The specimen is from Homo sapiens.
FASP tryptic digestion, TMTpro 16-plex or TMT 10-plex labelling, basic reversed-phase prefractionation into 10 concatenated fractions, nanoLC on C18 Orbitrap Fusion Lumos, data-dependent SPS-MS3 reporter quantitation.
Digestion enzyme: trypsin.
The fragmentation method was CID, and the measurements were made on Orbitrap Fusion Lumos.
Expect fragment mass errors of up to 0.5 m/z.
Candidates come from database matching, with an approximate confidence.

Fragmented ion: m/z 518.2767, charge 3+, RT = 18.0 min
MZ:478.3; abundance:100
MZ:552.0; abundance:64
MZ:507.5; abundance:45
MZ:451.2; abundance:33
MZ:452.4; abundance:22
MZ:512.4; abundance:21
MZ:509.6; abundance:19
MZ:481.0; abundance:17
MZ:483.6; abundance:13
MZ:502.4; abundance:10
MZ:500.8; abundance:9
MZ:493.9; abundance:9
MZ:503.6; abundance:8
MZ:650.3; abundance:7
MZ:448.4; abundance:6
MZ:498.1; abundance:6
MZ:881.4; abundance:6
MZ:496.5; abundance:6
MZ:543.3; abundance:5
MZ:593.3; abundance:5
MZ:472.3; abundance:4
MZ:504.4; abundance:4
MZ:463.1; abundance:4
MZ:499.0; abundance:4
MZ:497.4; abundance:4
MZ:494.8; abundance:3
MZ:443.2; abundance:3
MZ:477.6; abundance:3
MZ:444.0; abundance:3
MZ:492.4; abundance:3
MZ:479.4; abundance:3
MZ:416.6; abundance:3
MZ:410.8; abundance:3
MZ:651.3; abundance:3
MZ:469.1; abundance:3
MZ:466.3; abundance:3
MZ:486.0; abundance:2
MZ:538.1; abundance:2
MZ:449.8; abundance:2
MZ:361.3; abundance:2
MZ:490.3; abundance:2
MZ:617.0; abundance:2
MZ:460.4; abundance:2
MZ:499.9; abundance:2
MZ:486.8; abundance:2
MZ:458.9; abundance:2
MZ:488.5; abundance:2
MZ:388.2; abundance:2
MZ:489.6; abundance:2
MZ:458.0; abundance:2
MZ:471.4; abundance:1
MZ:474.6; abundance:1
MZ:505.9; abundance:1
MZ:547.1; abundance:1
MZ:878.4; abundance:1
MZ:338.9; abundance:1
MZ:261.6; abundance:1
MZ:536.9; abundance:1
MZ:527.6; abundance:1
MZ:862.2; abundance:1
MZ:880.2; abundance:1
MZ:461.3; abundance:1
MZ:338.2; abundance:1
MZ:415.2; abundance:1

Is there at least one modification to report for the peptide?
Yes, the following: a TMTpro tag on K13.

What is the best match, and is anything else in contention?
1) SHHANSPTAGAAK(tmtpro) [0.99]

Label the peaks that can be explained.
* 451.2 = y1
* 593.3 = y3
* 650.3 = y4
* 416.6 = b8(2+)
* 481.0 = b10(2+)
* 552.0 = b12(2+)
* 507.5 = b11-H2O(2+) or b11-NH3(2+)
* 512.4 = parent-H2O(3+)
* 651.3 = y4 isotope

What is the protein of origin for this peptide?
Microtubule-associated protein RP/EB family member 2 (MAPRE2, Q15555), residues 195 to 207.

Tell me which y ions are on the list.
y1, y3 and y4.